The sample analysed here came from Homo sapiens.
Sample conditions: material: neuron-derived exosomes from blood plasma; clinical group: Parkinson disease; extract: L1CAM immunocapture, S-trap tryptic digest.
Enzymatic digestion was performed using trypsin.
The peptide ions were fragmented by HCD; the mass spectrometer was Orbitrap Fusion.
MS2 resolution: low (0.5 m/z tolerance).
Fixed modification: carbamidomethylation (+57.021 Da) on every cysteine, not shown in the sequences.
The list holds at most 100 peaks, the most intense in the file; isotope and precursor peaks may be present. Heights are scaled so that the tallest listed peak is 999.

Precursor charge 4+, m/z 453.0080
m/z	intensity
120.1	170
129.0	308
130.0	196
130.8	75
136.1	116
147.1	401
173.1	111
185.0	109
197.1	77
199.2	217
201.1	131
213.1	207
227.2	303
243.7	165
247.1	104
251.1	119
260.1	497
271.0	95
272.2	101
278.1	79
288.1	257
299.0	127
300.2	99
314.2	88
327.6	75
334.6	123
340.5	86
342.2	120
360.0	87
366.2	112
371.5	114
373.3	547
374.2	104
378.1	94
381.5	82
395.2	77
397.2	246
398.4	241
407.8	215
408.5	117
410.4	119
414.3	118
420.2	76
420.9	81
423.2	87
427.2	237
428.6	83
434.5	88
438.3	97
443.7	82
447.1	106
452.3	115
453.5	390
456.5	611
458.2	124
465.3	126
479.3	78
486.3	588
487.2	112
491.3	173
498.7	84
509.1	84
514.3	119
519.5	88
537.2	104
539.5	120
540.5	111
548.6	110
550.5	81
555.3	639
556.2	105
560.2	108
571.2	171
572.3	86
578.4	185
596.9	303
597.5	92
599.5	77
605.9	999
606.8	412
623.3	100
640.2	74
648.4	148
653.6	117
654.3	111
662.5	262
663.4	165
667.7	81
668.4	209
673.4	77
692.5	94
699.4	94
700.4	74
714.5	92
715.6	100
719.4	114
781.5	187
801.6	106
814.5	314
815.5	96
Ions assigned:
147.1	y1
260.1	y2
373.3	y3
486.3	y4
599.5	y5
714.5	y6
288.1	b2
571.2	b4
699.4	b5
814.5	b6
456.5	b7^2
605.9	b10^2
662.5	b11^2
129.0	y1-18
596.9	b10-18^2
374.2	y3 M+1
487.2	y4 M+1
572.3	b4 M+1
815.5	b6 M+1
Assignment: MRPWKDPPSDLLLLK
Confidence in the match: firm
Modified residues: none; Error: +0.6 ppm; Explained intensity: 35%; Bond coverage: 11 of 14; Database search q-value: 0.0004; Protein match: Coagulation factor V (F5, P12259); Taxon: Homo sapiens; Observed mass: 1808.003 Da; Residues the ladder does not order: M1-R2, P3-W4, P8-S9